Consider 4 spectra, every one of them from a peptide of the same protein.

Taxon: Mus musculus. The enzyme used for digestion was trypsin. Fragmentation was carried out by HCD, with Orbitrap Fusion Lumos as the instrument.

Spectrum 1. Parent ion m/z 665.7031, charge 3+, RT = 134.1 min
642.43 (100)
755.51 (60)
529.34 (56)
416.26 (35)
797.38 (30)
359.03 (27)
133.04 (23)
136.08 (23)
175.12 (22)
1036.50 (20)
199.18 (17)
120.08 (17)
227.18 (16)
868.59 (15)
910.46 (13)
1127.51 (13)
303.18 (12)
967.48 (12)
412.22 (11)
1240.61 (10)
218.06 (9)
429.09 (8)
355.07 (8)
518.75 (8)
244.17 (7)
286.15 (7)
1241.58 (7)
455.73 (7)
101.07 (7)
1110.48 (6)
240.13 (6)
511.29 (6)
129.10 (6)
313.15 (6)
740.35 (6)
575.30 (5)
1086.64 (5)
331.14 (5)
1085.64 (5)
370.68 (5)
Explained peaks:
m/z 101.07: immonium Q
m/z 133.04: immonium C(cam)
m/z 175.12: y1
m/z 199.18: int. LI-CO
m/z 218.06: int. GC(+57.02)
m/z 227.18: int. LI
m/z 286.15: y2-NH3
m/z 303.18: y2
m/z 313.15: int. PSQ
m/z 331.14: int. LGC(+57.02)
m/z 412.22: b4
m/z 416.26: y3
m/z 511.29: b5
m/z 529.34: y4
m/z 642.43: y5
m/z 740.35: b7
m/z 755.51: y6
m/z 797.38: b8
m/z 868.59: y7
m/z 910.46: b9
m/z 967.48: b10
m/z 1085.64: y9
m/z 1086.64: y9 iso1
m/z 1110.48: b11-NH3
m/z 1127.51: b11
m/z 1240.61: b12
Peptide call: VPSQVNDGLGC(+57.02)LIILLQR - 0.98

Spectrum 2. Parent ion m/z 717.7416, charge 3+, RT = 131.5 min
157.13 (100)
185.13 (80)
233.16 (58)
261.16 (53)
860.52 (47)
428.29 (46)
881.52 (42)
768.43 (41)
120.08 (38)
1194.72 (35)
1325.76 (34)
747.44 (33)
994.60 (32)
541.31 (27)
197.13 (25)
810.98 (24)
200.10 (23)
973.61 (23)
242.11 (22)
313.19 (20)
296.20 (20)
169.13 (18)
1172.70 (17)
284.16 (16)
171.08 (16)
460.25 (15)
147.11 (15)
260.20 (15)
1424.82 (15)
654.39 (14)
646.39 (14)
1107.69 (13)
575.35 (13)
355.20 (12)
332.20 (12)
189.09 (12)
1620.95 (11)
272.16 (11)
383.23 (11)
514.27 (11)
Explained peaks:
m/z 147.11: y1
m/z 157.13: a2
m/z 169.13: int. PV-CO
m/z 171.08: int. ST-H2O
m/z 185.13: b2
m/z 189.09: int. ST
m/z 197.13: int. PV
m/z 260.20: y2
m/z 272.16: b3
m/z 284.16: int. SPV
m/z 296.20: int. PVV
m/z 355.20: b4-H2O
m/z 383.23: int. SPVV
m/z 514.27: int. PVVMS
m/z 541.31: y5
m/z 654.39: y6
m/z 768.43: y7
m/z 810.98: y15^2
m/z 881.52: y8
m/z 994.60: y9
m/z 1107.69: y10
m/z 1194.72: y11
m/z 1325.76: y12
m/z 1424.82: y13
m/z 1620.95: y15
Peptide call: LASTASPVVMSLLLNLGSHIK - 0.99
Likely also present: FLAQILTAFPALK, 2+, precursor 716.93. Ions: b2 261.16, b3 332.20, y4 428.29, b4 460.25, y5 575.35, y6 646.39, y7 747.44, y8 860.52, y9 973.61, y11 1172.70

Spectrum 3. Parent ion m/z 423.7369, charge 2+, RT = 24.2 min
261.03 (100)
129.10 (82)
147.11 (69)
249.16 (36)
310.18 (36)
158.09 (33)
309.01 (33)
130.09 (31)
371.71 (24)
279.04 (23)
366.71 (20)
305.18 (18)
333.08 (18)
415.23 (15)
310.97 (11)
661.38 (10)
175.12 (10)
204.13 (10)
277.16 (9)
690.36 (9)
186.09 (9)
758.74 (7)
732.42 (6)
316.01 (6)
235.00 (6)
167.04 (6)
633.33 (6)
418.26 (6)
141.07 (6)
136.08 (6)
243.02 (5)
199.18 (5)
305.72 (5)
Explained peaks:
m/z 129.10: y1-H2O
m/z 130.09: y1-NH3
m/z 147.11: y1
m/z 158.09: a2
m/z 186.09: b2
m/z 204.13: y2
m/z 305.18: y3
m/z 366.71: y7^2
m/z 415.23: precursor-NH3^2
m/z 418.26: y4
m/z 661.38: y6
m/z 732.42: y7
Peptide call: NADKLTGK - 0.99

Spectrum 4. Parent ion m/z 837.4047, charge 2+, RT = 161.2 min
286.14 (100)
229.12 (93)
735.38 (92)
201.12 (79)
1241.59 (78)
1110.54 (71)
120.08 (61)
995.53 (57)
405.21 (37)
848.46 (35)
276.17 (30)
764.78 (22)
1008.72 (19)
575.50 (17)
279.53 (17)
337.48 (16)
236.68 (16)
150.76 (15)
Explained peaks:
m/z 120.08: immonium F
m/z 201.12: a2
m/z 229.12: b2
m/z 276.17: y2
m/z 286.14: b3
m/z 735.38: y6
m/z 848.46: y7
m/z 995.53: y8
m/z 1110.54: y9
m/z 1241.59: y10
Peptide call: DLGFMDFIC(+57.02)SLVTR - 0.99

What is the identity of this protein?
HEAT repeat-containing protein 1 (Heatr1, G3X9B1).